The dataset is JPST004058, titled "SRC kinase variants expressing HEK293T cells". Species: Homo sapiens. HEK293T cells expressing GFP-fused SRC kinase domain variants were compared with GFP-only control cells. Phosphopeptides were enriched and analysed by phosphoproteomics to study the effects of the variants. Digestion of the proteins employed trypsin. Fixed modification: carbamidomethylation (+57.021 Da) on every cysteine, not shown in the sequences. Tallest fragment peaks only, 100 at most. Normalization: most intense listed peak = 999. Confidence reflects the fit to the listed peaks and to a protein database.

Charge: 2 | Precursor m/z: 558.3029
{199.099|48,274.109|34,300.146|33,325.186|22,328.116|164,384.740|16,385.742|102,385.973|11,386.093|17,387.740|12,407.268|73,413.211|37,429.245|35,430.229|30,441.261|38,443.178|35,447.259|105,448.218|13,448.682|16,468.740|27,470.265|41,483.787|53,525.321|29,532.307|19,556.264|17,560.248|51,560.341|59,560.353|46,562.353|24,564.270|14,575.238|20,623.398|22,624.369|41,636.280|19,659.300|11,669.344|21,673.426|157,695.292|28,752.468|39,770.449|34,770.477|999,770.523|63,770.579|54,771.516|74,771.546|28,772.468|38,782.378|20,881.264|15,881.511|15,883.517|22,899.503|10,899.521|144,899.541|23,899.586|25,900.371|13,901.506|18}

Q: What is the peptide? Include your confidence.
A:
1) DTEPLIQTAK (99%)

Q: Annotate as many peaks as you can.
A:
y4+	447.259
y5+ +I	560.341
y6+ +L	673.426
y7+ +P	770.477
y7++	385.742
y8+ +E	899.521
b4+	443.178
b5+ +L	556.264
b6+ +I	669.344
y4-H2O+	429.245
y4-NH3+	430.229
y7-H2O+	752.468
y8-H2O+	881.511
y8-H2O++	441.261
b3-H2O+	328.116
internal-PLIQTA	624.369

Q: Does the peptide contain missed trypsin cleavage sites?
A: No missed sites.